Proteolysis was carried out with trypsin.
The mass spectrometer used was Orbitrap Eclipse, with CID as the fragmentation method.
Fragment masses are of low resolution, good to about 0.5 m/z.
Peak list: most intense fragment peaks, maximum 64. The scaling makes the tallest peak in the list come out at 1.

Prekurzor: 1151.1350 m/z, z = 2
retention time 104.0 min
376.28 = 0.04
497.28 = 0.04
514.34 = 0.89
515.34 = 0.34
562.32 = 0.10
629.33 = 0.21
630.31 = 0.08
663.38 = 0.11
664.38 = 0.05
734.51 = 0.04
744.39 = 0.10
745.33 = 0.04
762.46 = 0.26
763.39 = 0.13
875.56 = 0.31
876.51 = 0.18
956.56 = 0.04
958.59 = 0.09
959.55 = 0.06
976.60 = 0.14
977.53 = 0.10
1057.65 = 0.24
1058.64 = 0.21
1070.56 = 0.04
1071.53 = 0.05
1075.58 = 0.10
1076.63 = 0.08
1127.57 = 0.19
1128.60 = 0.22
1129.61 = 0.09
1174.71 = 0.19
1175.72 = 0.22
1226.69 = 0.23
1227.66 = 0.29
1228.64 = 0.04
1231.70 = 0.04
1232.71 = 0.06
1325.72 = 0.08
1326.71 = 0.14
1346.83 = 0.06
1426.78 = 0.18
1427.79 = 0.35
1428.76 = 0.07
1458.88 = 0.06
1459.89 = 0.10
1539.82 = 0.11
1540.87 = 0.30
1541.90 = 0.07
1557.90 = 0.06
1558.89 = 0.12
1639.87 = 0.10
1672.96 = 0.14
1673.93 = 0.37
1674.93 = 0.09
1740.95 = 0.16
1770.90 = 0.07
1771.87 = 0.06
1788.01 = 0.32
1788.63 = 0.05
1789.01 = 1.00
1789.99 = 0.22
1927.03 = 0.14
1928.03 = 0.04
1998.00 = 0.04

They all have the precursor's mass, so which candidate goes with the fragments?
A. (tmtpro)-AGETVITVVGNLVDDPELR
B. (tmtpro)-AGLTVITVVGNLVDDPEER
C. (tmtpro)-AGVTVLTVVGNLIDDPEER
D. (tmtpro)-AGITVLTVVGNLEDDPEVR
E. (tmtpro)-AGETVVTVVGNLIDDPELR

Answer A: (tmtpro)-AGETVITVVGNLVDDPELR.

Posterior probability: 99%
Ions assigned:
376.28 → b1
497.28 → y4-NH3
514.34 → y4
515.34 → y4 13C
562.32 → b3
629.33 → y5
630.31 → y5 13C
663.38 → b4
664.38 → b4 13C
734.51 → a5
744.39 → y6
745.33 → y6 13C
762.46 → b5
763.39 → b5 13C
875.56 → b6
876.51 → b6 13C
956.56 → y8
958.59 → b7-H2O
976.60 → b7
977.53 → b7 13C
1057.65 → b8-H2O
1070.56 → y9
1075.58 → b8
1076.63 → b8 13C
1127.57 → y10
1174.71 → b9
1226.69 → y11
1231.70 → b10
1325.72 → y12
1426.78 → y13
1458.88 → b12
1539.82 → y14
1540.87 → b13-NH3
1541.90 → b13-NH3 13C
1557.90 → b13
1672.96 → b14
1770.90 → b15-NH3
1771.87 → b15-NH3 13C
1788.01 → b15